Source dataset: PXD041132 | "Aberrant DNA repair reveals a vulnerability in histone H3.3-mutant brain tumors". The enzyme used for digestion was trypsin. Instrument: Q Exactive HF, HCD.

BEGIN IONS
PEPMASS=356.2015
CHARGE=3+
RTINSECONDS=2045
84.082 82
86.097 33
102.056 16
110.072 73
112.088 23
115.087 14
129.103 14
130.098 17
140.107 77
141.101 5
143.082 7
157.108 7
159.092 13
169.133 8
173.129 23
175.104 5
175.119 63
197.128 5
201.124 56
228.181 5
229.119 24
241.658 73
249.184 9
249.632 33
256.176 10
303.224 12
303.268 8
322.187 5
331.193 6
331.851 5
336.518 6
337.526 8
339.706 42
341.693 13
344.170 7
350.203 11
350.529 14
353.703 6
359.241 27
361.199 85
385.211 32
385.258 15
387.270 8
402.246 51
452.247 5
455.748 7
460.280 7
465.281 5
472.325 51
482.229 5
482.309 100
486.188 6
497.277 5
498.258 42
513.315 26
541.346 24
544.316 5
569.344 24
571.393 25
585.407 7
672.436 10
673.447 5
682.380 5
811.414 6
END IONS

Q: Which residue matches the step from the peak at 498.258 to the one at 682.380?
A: They sit 184.122 apart, and that matches lysine (K) with propionylation (residue mass 184.121).

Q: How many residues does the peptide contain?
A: It has 7 residues.

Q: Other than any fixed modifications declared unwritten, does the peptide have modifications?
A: Yes, specifically propionylation on K4.

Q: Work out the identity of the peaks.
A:
175.119 y1
361.199 y2
498.258 y3
249.632 y3 2+
682.380 y4
341.693 y4 2+
811.414 y5
455.748 y6 2+
256.176 b2
569.344 b4
353.703 b5 2+
157.108 y1-H2O
344.170 y2-NH3
228.181 a2
541.346 a4
350.203 precursor-H2O 3+
350.529 precursor-NH3 3+
102.056 immonium E
110.072 immonium H
112.088 immonium R-NH3
159.092 immonium W

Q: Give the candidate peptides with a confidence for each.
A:
- RVEK[Propionyl]HWR (confidence 0.90)

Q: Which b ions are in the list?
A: b2, b4 and b5.